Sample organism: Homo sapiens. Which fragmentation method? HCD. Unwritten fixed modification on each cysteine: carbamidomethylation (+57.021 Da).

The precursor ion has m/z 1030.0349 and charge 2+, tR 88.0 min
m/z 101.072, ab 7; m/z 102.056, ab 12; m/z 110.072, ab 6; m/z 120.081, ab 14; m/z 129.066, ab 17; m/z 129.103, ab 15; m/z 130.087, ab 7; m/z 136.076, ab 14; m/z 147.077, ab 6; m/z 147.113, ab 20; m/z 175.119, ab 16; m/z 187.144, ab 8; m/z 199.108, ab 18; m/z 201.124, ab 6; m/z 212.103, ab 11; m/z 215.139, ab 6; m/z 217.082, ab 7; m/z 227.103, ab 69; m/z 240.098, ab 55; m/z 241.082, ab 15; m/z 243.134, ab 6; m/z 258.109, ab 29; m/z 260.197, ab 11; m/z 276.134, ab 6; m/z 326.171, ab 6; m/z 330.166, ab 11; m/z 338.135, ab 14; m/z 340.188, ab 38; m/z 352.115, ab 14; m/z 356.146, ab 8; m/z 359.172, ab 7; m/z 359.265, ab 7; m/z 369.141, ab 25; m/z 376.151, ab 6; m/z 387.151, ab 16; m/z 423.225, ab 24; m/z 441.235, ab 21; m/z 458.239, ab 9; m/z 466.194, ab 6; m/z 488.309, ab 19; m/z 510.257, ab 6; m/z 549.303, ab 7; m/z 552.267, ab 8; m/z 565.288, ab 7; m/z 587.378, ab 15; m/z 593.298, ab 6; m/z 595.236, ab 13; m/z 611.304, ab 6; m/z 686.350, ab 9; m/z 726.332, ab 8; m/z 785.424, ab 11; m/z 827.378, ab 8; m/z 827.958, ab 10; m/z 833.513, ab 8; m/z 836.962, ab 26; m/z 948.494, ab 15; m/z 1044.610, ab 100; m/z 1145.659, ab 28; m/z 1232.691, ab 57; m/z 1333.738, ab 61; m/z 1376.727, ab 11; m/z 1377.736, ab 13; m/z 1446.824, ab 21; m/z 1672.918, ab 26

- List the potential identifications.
  #1 EQEPELTSTPNFVVEVIK | high

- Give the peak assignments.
  101.07 (Q immonium); 102.06 (a1); 120.08 (F immonium); 129.10 (y1-H2O); 130.09 (y1-NH3); 147.11 (y1); 187.14 (internal-LT-CO); 199.11 (internal-TP); 212.10 (internal-PN); 215.14 (internal-LT); 227.10 (internal-EP); 240.10 (b2-H2O); 241.08 (b2-NH3); 243.13 (internal-EL); 258.11 (b2); 260.20 (y2); 338.14 (internal-EPE-H2O); 340.19 (internal-PEL); 356.15 (internal-EPE); 359.17 (internal-PNF); 359.27 (y3); 369.14 (b3-H2O); 387.15 (b3); 441.24 (internal-PELT); 458.24 (internal-PNFV); 466.19 (b4-H2O); 488.31 (y4); 587.38 (y5); 595.24 (b5-H2O); 686.35 (internal-PNFVVE); 726.33 (b6); 827.38 (b7); 827.96 (y15-H2O^2); 833.51 (y7); 836.96 (y15^2); 1044.61 (y9); 1145.66 (y10); 1232.69 (y11); 1333.74 (y12); 1446.82 (y13); 1672.92 (y15)

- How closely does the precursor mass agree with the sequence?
  m/z (calc) = 1030.0333; error = +1.5 ppm.

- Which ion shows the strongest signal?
  The ion y9 gives the peak at m/z 1044.610; it corresponds to the last 9 residues (PNFVVEVIK), charge 1+.